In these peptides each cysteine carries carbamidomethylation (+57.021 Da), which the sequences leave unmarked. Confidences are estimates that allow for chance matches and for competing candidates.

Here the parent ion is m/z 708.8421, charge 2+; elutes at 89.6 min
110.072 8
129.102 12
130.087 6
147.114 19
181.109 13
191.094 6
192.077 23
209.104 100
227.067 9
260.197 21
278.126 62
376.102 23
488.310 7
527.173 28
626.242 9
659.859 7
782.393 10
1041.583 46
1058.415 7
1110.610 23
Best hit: AHS(ph)PEIDVEVIK [0.99]
PTMs: phosphorylation on S3; Calculated monoisotopic mass: 1415.6698 Da; Precursor mass error: -0.1 ppm; Intensity explained: 82%; Bonds covered: 6 of 11; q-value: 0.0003; Source protein: MATH domain-containing protein (CELE_F30F8.5, A5JYV7); Taxon: Caenorhabditis elegans; Neutral mass: 1415.670 Da
Interpreted peaks: 147.114 y1; 260.197 y2; 488.310 y4; 1041.583 y9; 209.104 b2; 376.102 b3; 1058.415 b9; 129.102 y1-H2O; 130.087 y1-NH3; 1110.610 y10-H3PO4; 191.094 b2-H2O; 278.126 b3-H3PO4; 181.109 a2; 659.859 parent-H3PO4^2+; 110.072 imm. H

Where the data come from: The sample comes from Caenorhabditis elegans. Experimental condition: material: whole animals, neuronal proteins labelled by TurboID; genotype: pan-neuronal pkc-1(A160E) gain of function; pan-neuronal TurboID; time: young adult; extract: streptavidin-enriched proteins, phosphopeptides. Digest: trypsin. How were the spectra acquired? On Q Exactive HF, using HCD.